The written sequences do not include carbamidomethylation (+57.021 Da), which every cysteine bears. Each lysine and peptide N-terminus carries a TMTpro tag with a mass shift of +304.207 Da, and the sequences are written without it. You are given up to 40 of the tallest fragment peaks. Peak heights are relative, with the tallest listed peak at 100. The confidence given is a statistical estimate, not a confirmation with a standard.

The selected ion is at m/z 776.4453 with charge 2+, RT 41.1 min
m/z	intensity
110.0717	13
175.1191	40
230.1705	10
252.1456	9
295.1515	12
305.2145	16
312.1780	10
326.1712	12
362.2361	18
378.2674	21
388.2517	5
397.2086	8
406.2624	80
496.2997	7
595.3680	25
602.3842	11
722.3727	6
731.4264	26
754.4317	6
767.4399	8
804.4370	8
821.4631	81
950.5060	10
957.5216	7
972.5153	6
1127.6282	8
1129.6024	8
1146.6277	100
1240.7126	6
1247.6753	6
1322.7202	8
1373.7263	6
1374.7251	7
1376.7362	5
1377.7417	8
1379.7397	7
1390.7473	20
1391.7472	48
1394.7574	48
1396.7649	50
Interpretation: TPVEPEVAIHR
Confidence in the match: almost certain, 99%
Formula: C63[13C]7H115N17[15N]2O20
Calculated mass: 1550.8741 Da
Precursor error: +1.2 ppm
Bonds covered: 8 of 10
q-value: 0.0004
Source protein: Small ribosomal subunit protein uS10 (RPS20, P60866)
Residues: 9-19
Species: Homo sapiens
Peak labels:
- 110.07: immonium H
- 175.12: y1
- 295.15: y2-NH3
- 305.21: intact tag
- 312.18: y2
- 326.17: PVE internal
- 378.27: a1
- 397.21: PEVA internal
- 406.26: b1
- 496.30: y4
- 595.37: y5
- 602.38: b3
- 731.43: b4
- 767.44: parent-H2O++
- 804.44: y7-NH3
- 821.46: y7
- 950.51: y8
- 957.52: b6
- 1127.63: b8
- 1129.60: y10-NH3
- 1146.63: y10
- 1240.71: b9

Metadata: Recorded for this sample: organism: Homo sapiens; influenza A virus; strain: A549; material: cells; fraction: F13. Protease for the digest: trypsin. The method of fragmentation was HCD.